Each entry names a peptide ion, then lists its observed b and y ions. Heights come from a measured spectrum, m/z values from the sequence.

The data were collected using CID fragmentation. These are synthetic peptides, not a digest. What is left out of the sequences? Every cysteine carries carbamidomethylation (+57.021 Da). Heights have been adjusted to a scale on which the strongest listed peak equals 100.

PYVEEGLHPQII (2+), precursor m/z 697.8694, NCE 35
```
<mz>632.322</mz><i>100</i> "b11++"
<mz>925.441</mz><i>61</i> "b8"
<mz>575.780</mz><i>54</i> "b10++"
<mz>1134.615</mz><i>53</i> "y10"
<mz>1035.547</mz><i>39</i> "y9"
<mz>470.297</mz><i>35</i> "y4"
<mz>618.277</mz><i>31</i> "b5"
<mz>777.462</mz><i>28</i> "y7"
<mz>261.123</mz><i>24</i> "b2"
<mz>906.504</mz><i>20</i> "y8"
<mz>607.356</mz><i>16</i> "y5"
<mz>360.192</mz><i>14</i> "b3"
<mz>489.234</mz><i>12</i> "b4"
<mz>675.298</mz><i>11</i> "b6"
<mz>788.383</mz><i>11</i> "b7"
<mz>567.811</mz><i>9</i> "y10++"
<mz>1150.553</mz><i>7</i> "b10"
<mz>1297.679</mz><i>7</i> "y11"
<mz>453.756</mz><i>5</i> "y8++"
<mz>649.343</mz><i>5</i> "y11++"
<mz>720.440</mz><i>4</i> "y6"
<mz>245.186</mz><i>2</i> "y2"
<mz>360.724</mz><i>2</i> "y6++"
<mz>373.245</mz><i>2</i> "y3"
<mz>463.224</mz><i>2</i> "b8++"
<mz>511.751</mz><i>2</i> "b9++"
<mz>1022.494</mz><i>2</i> "b9"
```

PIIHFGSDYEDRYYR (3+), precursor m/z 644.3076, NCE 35
```
<mz>804.347</mz><i>100</i> "y12++"
<mz>860.889</mz><i>96</i> "y13++"
<mz>532.743</mz><i>91</i> "y7++"
<mz>735.818</mz><i>86</i> "y11++"
<mz>662.284</mz><i>40</i> "y10++"
<mz>386.690</mz><i>22</i> "y5++"
<mz>867.436</mz><i>22</i> "b8"
<mz>329.177</mz><i>21</i> "y4++"
<mz>917.431</mz><i>14</i> "y14++"
<mz>608.355</mz><i>12</i> "b5"
<mz>211.144</mz><i>11</i> "b2"
<mz>461.287</mz><i>10</i> "b4"
<mz>657.347</mz><i>10</i> "y4"
<mz>251.126</mz><i>7</i> "y3++"
<mz>324.228</mz><i>6</i> "b3"
<mz>878.902</mz><i>6</i> "b14++"
<mz>1064.480</mz><i>6</i> "y7"
<mz>501.246</mz><i>4</i> "y3"
<mz>580.275</mz><i>4</i> "b10++"
<mz>1159.542</mz><i>4</i> "b10"
<mz>590.257</mz><i>2</i> "y8++"
<mz>633.773</mz><i>2</i> "y9++"
<mz>1274.569</mz><i>2</i> "b11"
<mz>434.222</mz><i>1</i> "b8++"
<mz>665.377</mz><i>1</i> "b6"
<mz>772.374</mz><i>1</i> "y5"
<mz>797.370</mz><i>1</i> "b13++"
```

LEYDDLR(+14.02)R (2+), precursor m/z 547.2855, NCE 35
```
<mz>426.222</mz><i>100</i> "y6++"
<mz>287.177</mz><i>39</i> "y4++"
<mz>458.320</mz><i>36</i> "y3"
<mz>490.743</mz><i>20</i> "y7++"
<mz>919.452</mz><i>20</i> "b7"
<mz>243.134</mz><i>16</i> "b2"
<mz>573.347</mz><i>12</i> "y4"
<mz>636.251</mz><i>12</i> "b5"
<mz>175.119</mz><i>10</i> "y1"
<mz>344.690</mz><i>7</i> "y5++"
<mz>521.224</mz><i>7</i> "b4"
<mz>688.374</mz><i>6</i> "y5"
<mz>851.437</mz><i>5</i> "y6"
<mz>460.230</mz><i>4</i> "b7++"
<mz>345.236</mz><i>3</i> "y2"
<mz>406.197</mz><i>3</i> "b3"
```

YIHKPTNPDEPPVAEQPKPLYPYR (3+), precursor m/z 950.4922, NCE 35
```
<mz>1154.584</mz><i>100</i> "y20++"
<mz>998.512</mz><i>18</i> "y17++"
<mz>1033.583</mz><i>15</i> "y8"
<mz>827.951</mz><i>14</i> "y14++"
<mz>892.473</mz><i>12</i> "y15++"
<mz>542.309</mz><i>11</i> "b4"
<mz>808.435</mz><i>11</i> "y6"
<mz>1218.632</mz><i>11</i> "y21++"
<mz>414.214</mz><i>9</i> "b3"
<mz>1195.574</mz><i>8</i> "b10"
<mz>1654.895</mz><i>6</i> "y14"
<mz>1066.532</mz><i>5</i> "b9"
<mz>854.452</mz><i>4</i> "b7"
<mz>435.235</mz><i>3</i> "y3"
<mz>908.947</mz><i>3</i> "b16++"
<mz>1055.534</mz><i>3</i> "y18++"
<mz>1161.641</mz><i>3</i> "y9"
<mz>1361.721</mz><i>3</i> "y11"
<mz>598.298</mz><i>2</i> "y4"
<mz>780.396</mz><i>2</i> "b14++"
<mz>1106.058</mz><i>2</i> "y19++"
<mz>1208.121</mz><i>2</i> "b21++"
<mz>1290.684</mz><i>2</i> "y10"
<mz>1557.842</mz><i>2</i> "y13"
<mz>744.878</mz><i>1</i> "b13++"
<mz>779.425</mz><i>1</i> "y13++"
<mz>844.918</mz><i>1</i> "b15++"
<mz>936.530</mz><i>1</i> "y7"
<mz>1021.521</mz><i>1</i> "b18++"
<mz>1783.938</mz><i>1</i> "y15"
<mz>1816.886</mz><i>1</i> "b16"
```

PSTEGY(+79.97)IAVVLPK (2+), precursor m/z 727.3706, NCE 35
```
<mz>1039.559</mz><i>100</i> "y9"
<mz>626.424</mz><i>90</i> "y6"
<mz>1097.491</mz><i>79</i> "b10"
<mz>1210.576</mz><i>76</i> "b11"
<mz>357.250</mz><i>54</i> "y3"
<mz>244.166</mz><i>49</i> "y2"
<mz>998.423</mz><i>40</i> "b9"
<mz>456.318</mz><i>36</i> "y4"
<mz>555.386</mz><i>27</i> "y5"
<mz>982.537</mz><i>24</i> "y8"
<mz>635.328</mz><i>23</i> "y11++"
<mz>739.508</mz><i>23</i> "y7"
<mz>899.355</mz><i>23</i> "b8"
<mz>1269.649</mz><i>23</i> "y11"
<mz>415.182</mz><i>20</i> "b4"
<mz>715.233</mz><i>18</i> "b6"
<mz>678.844</mz><i>16</i> "y12++"
<mz>828.318</mz><i>16</i> "b7"
<mz>1356.681</mz><i>8</i> "y12"
<mz>1168.601</mz><i>5</i> "y10"
<mz>520.283</mz><i>4</i> "y9++"
<mz>286.140</mz><i>3</i> "b3"
<mz>472.204</mz><i>3</i> "b5"
<mz>584.804</mz><i>3</i> "y10++"
<mz>1307.628</mz><i>2</i> "b12"
```

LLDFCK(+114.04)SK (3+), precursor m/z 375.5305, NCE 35
```
<mz>449.708</mz><i>100</i> "y6++"
<mz>506.250</mz><i>53</i> "y7++"
<mz>227.175</mz><i>14</i> "b2"
<mz>234.145</mz><i>14</i> "y2"
<mz>476.283</mz><i>12</i> "y3"
<mz>392.195</mz><i>11</i> "y5++"
<mz>636.313</mz><i>9</i> "y4"
<mz>147.113</mz><i>5</i> "y1"
<mz>489.271</mz><i>5</i> "b4"
<mz>318.660</mz><i>4</i> "y4++"
<mz>342.202</mz><i>4</i> "b3"
<mz>446.223</mz><i>4</i> "b6++"
<mz>489.739</mz><i>2</i> "b7++"
```

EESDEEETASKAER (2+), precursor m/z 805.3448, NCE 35
```
<mz>676.302</mz><i>100</i> "y12++"
<mz>762.410</mz><i>79</i> "y7"
<mz>891.453</mz><i>72</i> "y8"
<mz>1020.364</mz><i>60</i> "b9"
<mz>590.326</mz><i>57</i> "y5"
<mz>661.363</mz><i>45</i> "y6"
<mz>375.199</mz><i>33</i> "y3"
<mz>575.273</mz><i>33</i> "y10++"
<mz>740.824</mz><i>29</i> "y13++"
<mz>1149.538</mz><i>23</i> "y10"
<mz>503.294</mz><i>20</i> "y4"
<mz>632.786</mz><i>15</i> "y11++"
<mz>1351.597</mz><i>14</i> "y12"
<mz>1435.571</mz><i>11</i> "b13"
<mz>461.151</mz><i>9</i> "b4"
<mz>304.162</mz><i>8</i> "y2"
<mz>848.279</mz><i>7</i> "b7"
<mz>949.327</mz><i>6</i> "b8"
<mz>1264.565</mz><i>6</i> "y11"
<mz>259.092</mz><i>5</i> "b2"
<mz>446.230</mz><i>5</i> "y8++"
<mz>1107.396</mz><i>5</i> "b10"
<mz>719.237</mz><i>4</i> "b6"
<mz>1235.491</mz><i>3</i> "b11"
<mz>718.289</mz><i>2</i> "b13++"
<mz>1306.528</mz><i>2</i> "b12"
```

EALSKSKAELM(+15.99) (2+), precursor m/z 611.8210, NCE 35
```
<mz>694.344</mz><i>100</i> "y6"
<mz>511.781</mz><i>88</i> "y9++"
<mz>909.471</mz><i>62</i> "y8"
<mz>547.300</mz><i>50</i> "y10++"
<mz>822.439</mz><i>50</i> "y7"
<mz>529.298</mz><i>44</i> "b5"
<mz>1057.589</mz><i>44</i> "b10"
<mz>279.137</mz><i>38</i> "y2"
<mz>744.425</mz><i>38</i> "b7"
<mz>455.239</mz><i>31</i> "y8++"
<mz>479.217</mz><i>31</i> "y4"
<mz>944.505</mz><i>31</i> "b9"
<mz>201.087</mz><i>19</i> "b2"
<mz>401.203</mz><i>12</i> "b4"
<mz>411.723</mz><i>12</i> "y7++"
<mz>1022.555</mz><i>12</i> "y9"
<mz>314.171</mz><i>6</i> "b3"
<mz>815.462</mz><i>6</i> "b8"
```